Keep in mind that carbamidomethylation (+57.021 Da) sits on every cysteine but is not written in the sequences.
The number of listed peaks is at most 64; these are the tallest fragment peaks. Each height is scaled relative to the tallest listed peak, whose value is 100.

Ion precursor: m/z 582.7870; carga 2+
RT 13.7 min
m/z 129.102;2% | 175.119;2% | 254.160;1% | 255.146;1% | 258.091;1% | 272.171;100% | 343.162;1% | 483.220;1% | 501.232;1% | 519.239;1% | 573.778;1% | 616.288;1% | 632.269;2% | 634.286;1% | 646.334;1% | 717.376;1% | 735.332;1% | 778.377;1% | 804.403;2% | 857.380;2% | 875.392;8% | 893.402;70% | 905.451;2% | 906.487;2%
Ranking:
- TGTTSAMKDPR (firm)
Modified residues: none
Elemental formula: C46H81N15O18S
Precursor error: -0.9 ppm
Matched intensity: 94%
Backbone bonds with an ion: 7 of 10
Residues whose order the peaks leave open: T1-T3, M7-K8
Interpreted peaks: y1 175.119, y2-H2O 254.160, y2-NH3 255.146, y2 272.171, b4-H2O 343.162, b6-H2O 501.232, b6 519.239, p-H2O 2+ 573.778, b7-H2O 632.269, y5 646.334, y6 717.376, b8 778.377, y7 804.403, b9-H2O 875.392, b9 893.402, y8 905.451

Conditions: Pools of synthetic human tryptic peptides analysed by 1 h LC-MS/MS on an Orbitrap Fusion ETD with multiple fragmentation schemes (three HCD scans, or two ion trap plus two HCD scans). Recorded for this sample: run type: standard. The peptide ions were fragmented by HCD. The sample consists of synthetic peptides.